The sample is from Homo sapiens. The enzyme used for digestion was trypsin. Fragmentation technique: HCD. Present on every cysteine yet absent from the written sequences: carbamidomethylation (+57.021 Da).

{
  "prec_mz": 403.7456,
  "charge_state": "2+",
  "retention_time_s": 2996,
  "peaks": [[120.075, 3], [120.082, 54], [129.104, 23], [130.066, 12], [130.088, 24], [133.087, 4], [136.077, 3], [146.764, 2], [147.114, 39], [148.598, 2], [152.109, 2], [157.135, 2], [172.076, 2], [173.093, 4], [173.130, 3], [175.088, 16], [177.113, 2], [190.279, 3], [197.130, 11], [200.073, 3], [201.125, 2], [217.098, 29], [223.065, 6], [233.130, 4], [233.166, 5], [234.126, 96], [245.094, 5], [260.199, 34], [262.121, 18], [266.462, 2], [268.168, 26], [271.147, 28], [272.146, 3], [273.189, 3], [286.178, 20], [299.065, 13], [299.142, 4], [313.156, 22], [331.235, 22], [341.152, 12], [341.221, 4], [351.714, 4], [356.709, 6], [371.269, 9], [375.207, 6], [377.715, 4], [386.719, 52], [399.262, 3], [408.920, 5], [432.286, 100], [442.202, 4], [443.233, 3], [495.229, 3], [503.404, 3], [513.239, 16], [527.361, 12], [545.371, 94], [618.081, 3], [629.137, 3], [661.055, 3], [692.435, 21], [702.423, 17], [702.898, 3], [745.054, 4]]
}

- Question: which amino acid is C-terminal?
  K, lysine.

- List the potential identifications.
    NFLTAIK (confidence 0.99)

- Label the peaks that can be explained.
  120.082 F immonium, 129.104 y(1)-H2O, 130.088 y(1)-NH3, 147.114 y(1), 173.093 internal TA, 234.126 a(2), 245.094 b(2)-NH3, 260.199 y(2), 262.121 b(2), 268.168 internal LTA-H2O, 273.189 y(5)^2+, 286.178 internal LTA, 331.235 y(3), 375.207 b(3), 399.262 internal LTAI, 432.286 y(4), 527.361 y(5)-H2O, 545.371 y(5), 692.435 y(6)

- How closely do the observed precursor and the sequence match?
  We calculate m/z 403.7422, so the error is +8.5 ppm.

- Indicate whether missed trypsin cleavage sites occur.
  Zero missed sites.

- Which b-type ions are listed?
  b2 and b3.